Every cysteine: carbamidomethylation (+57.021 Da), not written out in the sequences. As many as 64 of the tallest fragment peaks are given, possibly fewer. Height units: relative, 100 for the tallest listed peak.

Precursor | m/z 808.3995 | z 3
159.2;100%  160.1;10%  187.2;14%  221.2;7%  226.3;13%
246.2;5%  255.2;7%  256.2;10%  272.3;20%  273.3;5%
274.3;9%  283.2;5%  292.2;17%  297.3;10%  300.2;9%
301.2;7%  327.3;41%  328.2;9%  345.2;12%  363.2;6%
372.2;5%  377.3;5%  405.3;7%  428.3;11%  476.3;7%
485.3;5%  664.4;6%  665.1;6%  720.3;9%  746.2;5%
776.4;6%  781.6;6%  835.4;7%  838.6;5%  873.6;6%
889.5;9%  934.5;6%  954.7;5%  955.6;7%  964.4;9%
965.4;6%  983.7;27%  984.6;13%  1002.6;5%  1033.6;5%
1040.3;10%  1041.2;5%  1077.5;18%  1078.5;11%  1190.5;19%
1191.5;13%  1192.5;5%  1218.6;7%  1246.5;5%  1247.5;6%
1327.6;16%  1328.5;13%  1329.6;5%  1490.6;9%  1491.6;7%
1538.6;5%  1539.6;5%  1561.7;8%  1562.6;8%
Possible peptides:
#1 ASWIGYAIAYHLLEDYEMAAK(+8) | 99%
Modified residues: a heavy SILAC label on K21; Precursor error: +0.3 ppm; Share of listed intensity explained: 59%; Backbone bonds with an ion: 14 of 20; From protein: N-alpha-acetyltransferase 15, NatA auxiliary subunit (NAA15, Q9BXJ9); Residues the ladder does not order: A1-W3, G5-Y6, A7-I8, Y16-E17, A20-K21
Interpreted peaks:
| m/z | ion |
|---|---|
| 226.3 | y2 |
| 297.3 | y3 |
| 428.3 | y4 |
| 720.3 | y6 |
| 835.4 | y7 |
| 964.4 | y8 |
| 1077.5 | y9 |
| 1190.5 | y10 |
| 1327.6 | y11 |
| 664.4 | y11^2 |
| 1490.6 | y12 |
| 746.2 | y12^2 |
| 1561.7 | y13 |
| 781.6 | y13^2 |
| 873.6 | y15^2 |
| 983.7 | y17^2 |
| 1040.3 | y18^2 |
| 345.2 | b3 |
| 327.3 | b3-H2O |
| 159.2 | imm W |
| 965.4 | y8 13C |
| 1078.5 | y9 13C |
| 1191.5 | y10 13C |
| 1328.5 | y11 13C |
| 1491.6 | y12 13C |
| 1562.6 | y13 13C |

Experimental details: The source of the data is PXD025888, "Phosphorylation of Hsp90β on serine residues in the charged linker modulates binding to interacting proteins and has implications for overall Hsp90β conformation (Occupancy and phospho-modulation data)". This one is from Homo sapiens. Instrument used: Orbitrap Fusion. Fragments were measured at unit resolution, so match them within 0.5 m/z.